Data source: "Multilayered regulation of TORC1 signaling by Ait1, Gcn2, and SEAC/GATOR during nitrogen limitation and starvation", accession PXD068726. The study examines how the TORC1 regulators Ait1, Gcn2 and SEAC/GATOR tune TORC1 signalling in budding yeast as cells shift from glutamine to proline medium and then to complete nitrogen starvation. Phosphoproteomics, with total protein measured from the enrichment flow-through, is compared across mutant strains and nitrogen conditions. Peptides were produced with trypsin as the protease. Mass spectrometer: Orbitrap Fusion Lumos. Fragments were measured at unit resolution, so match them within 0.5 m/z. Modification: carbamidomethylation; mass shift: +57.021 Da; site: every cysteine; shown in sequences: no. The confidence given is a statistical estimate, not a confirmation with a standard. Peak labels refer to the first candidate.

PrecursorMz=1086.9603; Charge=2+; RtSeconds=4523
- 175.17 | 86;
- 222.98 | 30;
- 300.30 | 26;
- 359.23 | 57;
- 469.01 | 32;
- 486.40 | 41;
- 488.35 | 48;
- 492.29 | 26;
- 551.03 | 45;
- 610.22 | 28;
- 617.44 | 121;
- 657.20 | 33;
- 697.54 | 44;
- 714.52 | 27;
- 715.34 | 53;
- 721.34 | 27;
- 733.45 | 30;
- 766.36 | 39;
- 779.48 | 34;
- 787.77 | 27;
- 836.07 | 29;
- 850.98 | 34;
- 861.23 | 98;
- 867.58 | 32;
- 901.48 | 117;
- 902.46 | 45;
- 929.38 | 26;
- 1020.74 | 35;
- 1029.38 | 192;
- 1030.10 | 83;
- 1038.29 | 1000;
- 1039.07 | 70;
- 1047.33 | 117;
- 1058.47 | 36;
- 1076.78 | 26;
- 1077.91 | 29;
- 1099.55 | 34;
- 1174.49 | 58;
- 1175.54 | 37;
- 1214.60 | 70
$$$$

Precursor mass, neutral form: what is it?
M = (m/z − 1.00728) × 2 = 2171.906 Da.

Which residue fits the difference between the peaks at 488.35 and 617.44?
It works out to 129.09, which fits glutamate (E) (residue mass 129.04).

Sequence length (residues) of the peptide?
Its length is 19 residues.

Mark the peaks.
y1 = 175.17 | y3 = 359.23 | y4 = 488.35 | y5 = 617.44 | y7 = 861.23 | b4 = 486.40 | b9 = 901.48 | y6-H2O = 714.52 | y10-H3PO4 = 1174.49 | b7-H2O = 697.54 | b11-H3PO4 = 1099.55 | b12-H3PO4 = 1214.60 | precursor-H3PO4^2 = 1038.29 | precursor-H2O^2 = 1077.91 | b9 13C = 902.46 | y10-H3PO4 13C = 1175.54

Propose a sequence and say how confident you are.
1. RSLEASAADES[+79.9663]DEDEEAIR: 95%

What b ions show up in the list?
b4 and b9.